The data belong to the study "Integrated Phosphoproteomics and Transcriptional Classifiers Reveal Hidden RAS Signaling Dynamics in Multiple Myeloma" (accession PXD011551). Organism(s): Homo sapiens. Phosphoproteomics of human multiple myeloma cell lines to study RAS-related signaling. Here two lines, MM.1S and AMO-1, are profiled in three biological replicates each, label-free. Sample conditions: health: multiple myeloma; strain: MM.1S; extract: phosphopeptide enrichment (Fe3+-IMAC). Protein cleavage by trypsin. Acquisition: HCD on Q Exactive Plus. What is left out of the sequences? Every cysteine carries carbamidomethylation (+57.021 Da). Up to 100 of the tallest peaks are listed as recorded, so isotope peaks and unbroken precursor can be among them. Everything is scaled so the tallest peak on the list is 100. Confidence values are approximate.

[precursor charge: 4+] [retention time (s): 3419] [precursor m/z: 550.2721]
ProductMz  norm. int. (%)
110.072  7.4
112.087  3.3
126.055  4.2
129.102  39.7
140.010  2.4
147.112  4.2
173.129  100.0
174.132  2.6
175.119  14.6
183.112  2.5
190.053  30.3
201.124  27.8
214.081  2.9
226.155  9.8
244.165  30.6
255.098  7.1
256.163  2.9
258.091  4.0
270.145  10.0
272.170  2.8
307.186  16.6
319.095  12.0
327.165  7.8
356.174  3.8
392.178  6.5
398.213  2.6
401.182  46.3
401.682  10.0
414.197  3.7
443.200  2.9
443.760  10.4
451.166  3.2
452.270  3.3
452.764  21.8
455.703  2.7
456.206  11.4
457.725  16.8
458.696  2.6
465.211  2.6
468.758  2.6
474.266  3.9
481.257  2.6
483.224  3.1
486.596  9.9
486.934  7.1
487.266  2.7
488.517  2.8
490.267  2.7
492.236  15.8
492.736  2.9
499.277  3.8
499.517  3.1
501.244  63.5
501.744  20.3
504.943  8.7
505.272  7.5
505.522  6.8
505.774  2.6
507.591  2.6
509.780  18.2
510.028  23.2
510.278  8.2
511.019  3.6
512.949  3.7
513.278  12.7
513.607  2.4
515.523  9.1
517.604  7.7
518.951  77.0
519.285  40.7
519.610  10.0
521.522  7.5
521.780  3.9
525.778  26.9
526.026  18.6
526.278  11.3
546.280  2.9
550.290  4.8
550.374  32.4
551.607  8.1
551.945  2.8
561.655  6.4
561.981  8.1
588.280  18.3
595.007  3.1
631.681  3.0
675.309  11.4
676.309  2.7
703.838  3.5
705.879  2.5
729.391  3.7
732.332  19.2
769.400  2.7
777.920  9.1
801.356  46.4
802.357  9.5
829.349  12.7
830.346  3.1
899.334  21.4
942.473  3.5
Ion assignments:
y1 +R 175.12
y3^2+ +RR 244.17
y5^2+ +S[Phospho]G 356.17
b1 +[Acetyl]-M[Oxidation] 190.05
b2 +E 319.10
b9^2+ 525.78
y5-H3PO4^2+ 307.19
y13-H3PO4^2+ 729.39
y14-H3PO4^2+ 777.92
b2-CH4SO 255.10
immonium R-NH3 112.09
b9^2+ 13C 526.28
Call: [Acetyl]-M[Oxidation]EVKPPPGRPQPDS[Phospho]GRRR (90%)
Modified residues: acetylation on the N-terminus, oxidation on M1 and phosphorylation on S14 | Elemental formula: C88H149N32O30PS | Theoretical neutral mass: 2197.0576 Da | Bonds covered: 6 of 17 | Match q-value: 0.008 | Protein match: Heterogeneous nuclear ribonucleoprotein A3 (HNRNPA3, P51991) | Residues: 1-18 | Order not fixed by the main ion series: V3-R9, P10-D13, S14-G15